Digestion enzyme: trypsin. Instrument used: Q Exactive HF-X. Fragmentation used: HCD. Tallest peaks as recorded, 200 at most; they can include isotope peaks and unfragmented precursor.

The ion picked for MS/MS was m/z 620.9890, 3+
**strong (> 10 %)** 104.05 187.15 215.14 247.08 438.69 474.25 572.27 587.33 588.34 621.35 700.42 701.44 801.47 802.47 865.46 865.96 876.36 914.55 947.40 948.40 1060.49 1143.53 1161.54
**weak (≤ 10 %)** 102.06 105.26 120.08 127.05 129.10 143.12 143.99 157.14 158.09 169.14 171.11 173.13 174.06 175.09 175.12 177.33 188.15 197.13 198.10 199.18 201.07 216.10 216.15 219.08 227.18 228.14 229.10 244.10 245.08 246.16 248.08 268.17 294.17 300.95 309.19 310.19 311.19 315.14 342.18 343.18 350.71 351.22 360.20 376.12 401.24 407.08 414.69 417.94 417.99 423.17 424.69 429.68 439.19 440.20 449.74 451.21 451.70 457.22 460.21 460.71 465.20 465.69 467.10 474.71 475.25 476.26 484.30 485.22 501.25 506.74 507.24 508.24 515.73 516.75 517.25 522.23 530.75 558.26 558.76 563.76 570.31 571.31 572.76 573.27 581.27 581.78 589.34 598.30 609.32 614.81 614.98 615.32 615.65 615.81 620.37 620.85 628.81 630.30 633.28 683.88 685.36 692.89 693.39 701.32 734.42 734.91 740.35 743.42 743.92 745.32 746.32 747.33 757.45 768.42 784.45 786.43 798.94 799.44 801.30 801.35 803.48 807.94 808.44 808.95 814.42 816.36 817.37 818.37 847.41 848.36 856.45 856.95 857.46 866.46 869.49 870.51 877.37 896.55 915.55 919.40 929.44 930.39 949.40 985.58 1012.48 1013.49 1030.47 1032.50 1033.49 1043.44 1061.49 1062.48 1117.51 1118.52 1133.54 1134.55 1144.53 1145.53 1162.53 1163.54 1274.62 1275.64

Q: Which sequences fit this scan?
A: MDETRNEALTILNNAR
How sure: almost certain

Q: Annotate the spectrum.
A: y(5) (587.33); y(7) (801.47); y(6) (700.42); b(8) (947.40); Imm-M (104.05); int. LT-CO (187.15); y(5) iso1 (588.34); y(7) iso1 (802.47); b(9) (1060.49); y(15) 2+ (865.46); b(10)-H2O (1143.53); b(8) iso1 (948.40); b(10)-H2O 2+ (572.27); y(8) (914.55); b(7) 2+ (438.69); b(7) (876.36); b(10) (1161.54); b(2) (247.08); y(15) 2+ iso1 (865.96); int. LT (215.14); y(1) (175.12); b(10)-H2O iso1 (1144.53); y(14) 2+ (807.94); b(10) 2+ (581.27); b(9) iso1 (1061.49); precursor-H2O 3+ iso1 (615.32); y(15)-H2O 2+ (856.45); y(14) 2+ iso1 (808.44); y(15)-H2O 2+ iso1 (856.95); precursor-H2O 3+ (614.98); y(3) (360.20); b(10) iso1 (1162.53); b(10)-NH3 2+ (572.76); y(13) 2+ (743.42); y(5)-NH3 (570.31); int. IL-CO (199.18); a(2) (219.08); y(4)-NH3 (457.22); y(14)-H2O 2+ (798.94); y(2) (246.16); b(10) 2+ iso1 (581.78); b(7) 2+ iso1 (439.19); int. LT-H2O (197.13); y(8) iso1 (915.55); b(11) (1274.62); y(5) 2+ (294.17); Imm-E (102.06); y(15) 2+ iso2 (866.46); y(7)-NH3 (784.45); b(7) iso1 (877.37); b(9) 2+ (530.75); y(14)-H2O 2+ iso1 (799.44); y(13) 2+ iso1 (743.92); b(8)-NH3 2+ (465.69); b(8) iso2 (949.40); y(3)-NH3 (343.18); int. NE (244.10); b(3) (376.12); int. IL (227.18); int. DE (245.08); b(8)-H2O 2+ (465.20); a(8) (919.40); y(14) 2+ iso2 (808.95); y(5) iso2 (589.34); y(6) 2+ (350.71); b(10)-H2O iso2 (1145.53); y(1)-NH3 (158.09); b(11) iso1 (1275.64); y(8)-H2O (896.55); b(10) iso2 (1163.54); b(5) (633.28); b(10)-NH3 2+ iso1 (573.27); precursor-H2O 3+ iso2 (615.65); b(11)-H2O 2+ (628.81); y(9) (985.58); int. NEA (315.14); int. LN (228.14); y(5)-NH3 iso1 (571.31); a(10) (1133.54); b(2) iso1 (248.08); int. ETRN (501.25); y(12) 2+ (692.89); int. NN (229.10); b(9)-NH3 2+ (522.23); int. LT-CO iso1 (188.15); a(10) iso1 (1134.55); b(7)-H2O 2+ (429.68); y(6) 2+ iso1 (351.22); y(7) 2+ (401.24); int. LNN (342.18); y(13)-NH3 2+ (734.91); int. LT iso1 (216.15); y(9)-H2O 2+ (484.30); int. NE-CO (216.10)

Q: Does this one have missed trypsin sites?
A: 1: after R5.